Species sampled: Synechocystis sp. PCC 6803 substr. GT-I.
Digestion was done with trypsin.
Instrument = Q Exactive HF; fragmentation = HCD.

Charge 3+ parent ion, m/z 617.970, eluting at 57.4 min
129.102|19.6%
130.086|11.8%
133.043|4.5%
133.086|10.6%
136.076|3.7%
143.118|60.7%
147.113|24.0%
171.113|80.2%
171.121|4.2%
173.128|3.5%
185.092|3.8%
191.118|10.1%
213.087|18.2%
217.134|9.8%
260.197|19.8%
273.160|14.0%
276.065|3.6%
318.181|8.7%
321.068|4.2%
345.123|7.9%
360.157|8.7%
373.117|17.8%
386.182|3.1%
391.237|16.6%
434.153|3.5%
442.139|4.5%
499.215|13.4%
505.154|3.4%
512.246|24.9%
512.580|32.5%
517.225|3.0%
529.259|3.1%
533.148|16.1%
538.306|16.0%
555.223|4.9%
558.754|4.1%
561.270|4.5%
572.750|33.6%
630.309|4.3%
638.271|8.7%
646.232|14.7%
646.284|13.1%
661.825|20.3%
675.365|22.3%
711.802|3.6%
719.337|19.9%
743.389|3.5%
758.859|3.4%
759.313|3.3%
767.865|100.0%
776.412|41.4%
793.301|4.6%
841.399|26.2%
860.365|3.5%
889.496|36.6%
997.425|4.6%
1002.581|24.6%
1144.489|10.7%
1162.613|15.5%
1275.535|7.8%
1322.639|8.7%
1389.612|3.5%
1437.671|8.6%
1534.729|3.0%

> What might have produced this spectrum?
1. VAFPDC[+57.0215]C[+57.0215]ILTHFMLK | 0.99

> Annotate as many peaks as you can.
[(129.102, "y1-18"), (130.086, "y1-17"), (133.043, "imm C(cam)"), (143.118, "a2"), (147.113, "y1"), (171.113, "b2"), (185.092, "internal PD-28"), (213.087, "internal PD"), (260.197, "y2"), (276.065, "internal DC[+57.0215]"), (318.181, "b3"), (321.068, "internal C[+57.0215]C[+57.0215]"), (360.157, "internal FPD"), (373.117, "internal PDC[+57.0215]"), (386.182, "internal THF"), (391.237, "y3"), (434.153, "internal C[+57.0215]C[+57.0215]I"), (512.246, "b5-18"), (517.225, "internal THFM"), (529.259, "internal HFML"), (533.148, "internal PDC[+57.0215]C[+57.0215]"), (538.306, "y4"), (561.270, "y13^3"), (646.232, "internal PDC[+57.0215]C[+57.0215]I"), (661.825, "y10^2"), (675.365, "y5"), (719.337, "y11^2"), (758.859, "y12-18^2"), (759.313, "internal PDC[+57.0215]C[+57.0215]IL"), (767.865, "y12^2"), (776.412, "y6"), (841.399, "y13^2"), (889.496, "y7"), (1002.581, "y8"), (1162.613, "y9"), (1322.639, "y10"), (1437.671, "y11"), (1534.729, "y12")]